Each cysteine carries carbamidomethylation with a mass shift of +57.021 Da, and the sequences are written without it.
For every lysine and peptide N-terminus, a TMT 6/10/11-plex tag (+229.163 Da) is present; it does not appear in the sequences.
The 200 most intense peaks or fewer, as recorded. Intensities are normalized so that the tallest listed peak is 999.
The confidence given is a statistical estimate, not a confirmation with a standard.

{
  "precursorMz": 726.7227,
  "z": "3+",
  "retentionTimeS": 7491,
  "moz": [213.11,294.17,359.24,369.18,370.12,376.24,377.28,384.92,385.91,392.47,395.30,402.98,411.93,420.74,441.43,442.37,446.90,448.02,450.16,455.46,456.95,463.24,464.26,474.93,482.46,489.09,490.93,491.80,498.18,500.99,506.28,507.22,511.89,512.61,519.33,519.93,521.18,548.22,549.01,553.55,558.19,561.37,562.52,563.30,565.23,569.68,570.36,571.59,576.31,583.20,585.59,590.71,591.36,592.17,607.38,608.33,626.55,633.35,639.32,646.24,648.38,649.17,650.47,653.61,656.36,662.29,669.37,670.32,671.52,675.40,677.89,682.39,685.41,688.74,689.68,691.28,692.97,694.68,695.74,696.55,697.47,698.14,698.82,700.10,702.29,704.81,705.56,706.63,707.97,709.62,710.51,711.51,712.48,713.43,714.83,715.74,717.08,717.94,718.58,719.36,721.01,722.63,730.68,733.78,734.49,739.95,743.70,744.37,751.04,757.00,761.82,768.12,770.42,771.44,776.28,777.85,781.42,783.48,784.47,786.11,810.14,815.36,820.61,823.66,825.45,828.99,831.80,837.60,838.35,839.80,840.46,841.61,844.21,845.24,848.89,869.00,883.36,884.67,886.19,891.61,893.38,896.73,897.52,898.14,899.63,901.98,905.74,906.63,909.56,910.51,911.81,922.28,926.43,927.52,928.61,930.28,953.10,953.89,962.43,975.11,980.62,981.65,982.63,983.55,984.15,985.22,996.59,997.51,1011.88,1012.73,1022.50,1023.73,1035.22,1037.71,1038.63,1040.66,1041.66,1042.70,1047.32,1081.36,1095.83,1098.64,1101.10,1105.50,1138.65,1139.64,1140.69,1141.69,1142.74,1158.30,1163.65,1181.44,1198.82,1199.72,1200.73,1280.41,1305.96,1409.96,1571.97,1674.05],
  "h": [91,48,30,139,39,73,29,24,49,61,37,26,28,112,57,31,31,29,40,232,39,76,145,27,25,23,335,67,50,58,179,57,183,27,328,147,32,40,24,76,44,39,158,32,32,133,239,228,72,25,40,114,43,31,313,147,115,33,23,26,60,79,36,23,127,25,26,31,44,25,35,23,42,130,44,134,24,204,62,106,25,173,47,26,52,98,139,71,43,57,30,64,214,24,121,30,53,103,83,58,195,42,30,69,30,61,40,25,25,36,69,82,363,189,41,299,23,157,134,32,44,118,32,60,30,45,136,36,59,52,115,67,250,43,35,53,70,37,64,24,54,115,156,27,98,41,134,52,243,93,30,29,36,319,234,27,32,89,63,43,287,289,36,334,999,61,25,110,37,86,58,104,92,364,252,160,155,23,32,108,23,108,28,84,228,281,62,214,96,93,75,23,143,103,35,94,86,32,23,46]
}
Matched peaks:
213.11,y2 +PP
369.18,y3 +R
506.28,y4 +H
607.38,y5 +T
770.42,y6 +Y
980.62,y8 +PL
490.93,y8^2
1037.71,y9 +G
519.33,y9^2
1138.65,y10 +T
626.55,y11^2 +I
464.26,b2 +FS
712.48,b4 +TF
783.48,b5 +A
840.46,b6 +G
927.52,b7 +S
1040.66,b8 +I
1141.69,b9 +T
1198.82,b10 +G
704.81,b12^2 +PL
1571.97,b13 +Y
905.74,b15^2 +TH
983.55,b16^2 +R
656.36,b16^3
688.74,b17^3 +P
909.56,b7-H2O
562.52,b9-H2O^2
896.73,b15-H2O^2
721.01,precursor-H2O^3
370.12,y3 isotope
507.22,y4 isotope
608.33,y5 isotope
713.43,b4 isotope
771.44,y6 isotope
841.61,b6 isotope
910.51,b7-H2O isotope
928.61,b7 isotope
1038.63,y9 isotope
1142.74,b9 isotope
1199.72,b10 isotope
Possible identities: {"FSTFAGSITGPLYTHRPP": "secure, 99%"}
Theoretical neutral mass: 2177.1472 Da
Backbone bonds with an ion: 14 of 17
From protein: Neurofilament medium polypeptide (NEFM, P07197)
Location: 412-429

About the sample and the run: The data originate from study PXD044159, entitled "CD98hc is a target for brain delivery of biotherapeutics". The biological source of the sample is Homo sapiens. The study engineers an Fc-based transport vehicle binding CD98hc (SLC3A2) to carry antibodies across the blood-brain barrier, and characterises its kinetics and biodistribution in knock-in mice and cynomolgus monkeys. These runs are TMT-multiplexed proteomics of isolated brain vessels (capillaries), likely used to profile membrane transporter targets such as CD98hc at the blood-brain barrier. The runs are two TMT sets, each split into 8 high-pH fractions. Enzymatic digestion was performed using trypsin. Data were collected with CID fragmentation on Orbitrap Fusion. The fragment scans are low resolution (about ±0.5 m/z).